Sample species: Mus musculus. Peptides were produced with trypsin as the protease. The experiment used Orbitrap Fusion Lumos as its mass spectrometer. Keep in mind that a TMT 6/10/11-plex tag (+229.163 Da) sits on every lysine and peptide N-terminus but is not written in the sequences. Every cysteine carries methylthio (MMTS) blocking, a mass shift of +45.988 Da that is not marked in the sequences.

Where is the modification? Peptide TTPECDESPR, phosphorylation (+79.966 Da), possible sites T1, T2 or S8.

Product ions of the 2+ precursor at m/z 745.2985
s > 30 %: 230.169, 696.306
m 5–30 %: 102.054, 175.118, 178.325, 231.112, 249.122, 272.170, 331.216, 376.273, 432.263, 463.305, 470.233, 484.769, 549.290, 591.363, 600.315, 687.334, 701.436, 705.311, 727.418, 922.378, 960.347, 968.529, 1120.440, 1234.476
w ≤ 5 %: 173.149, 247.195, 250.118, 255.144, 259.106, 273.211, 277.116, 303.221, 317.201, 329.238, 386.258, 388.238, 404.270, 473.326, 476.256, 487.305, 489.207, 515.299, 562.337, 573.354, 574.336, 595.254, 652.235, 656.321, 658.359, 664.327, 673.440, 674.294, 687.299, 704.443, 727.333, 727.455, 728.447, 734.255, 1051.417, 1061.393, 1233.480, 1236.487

The modification is assigned to S8: TTPECDES(+79.97)PR. Agreement with b2 at 432.263, b6 at 922.378 and b7 at 1051.417 is found for S8 but not for T2. S8, not T1, is consistent with b1 at 331.216, b2 at 432.263 and b6 at 922.378.

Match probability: 0.99
Marked peaks: 696.306 = parent-H3PO4^2 | 230.169 = whole tag | 272.170 = y2 | 922.378 = b6 | 470.233 = y4-H3PO4 | 175.118 = y1 | 1120.440 = b8-H3PO4 | 432.263 = b2 | 960.347 = y8-H3PO4 | 331.216 = b1 | 102.054 = imm E | 255.144 = y2-NH3 | 303.221 = a1 | 1051.417 = b7 | 658.359 = b4 | 404.270 = a2 | 734.255 = y6-H3PO4 | 1061.393 = y9-H3PO4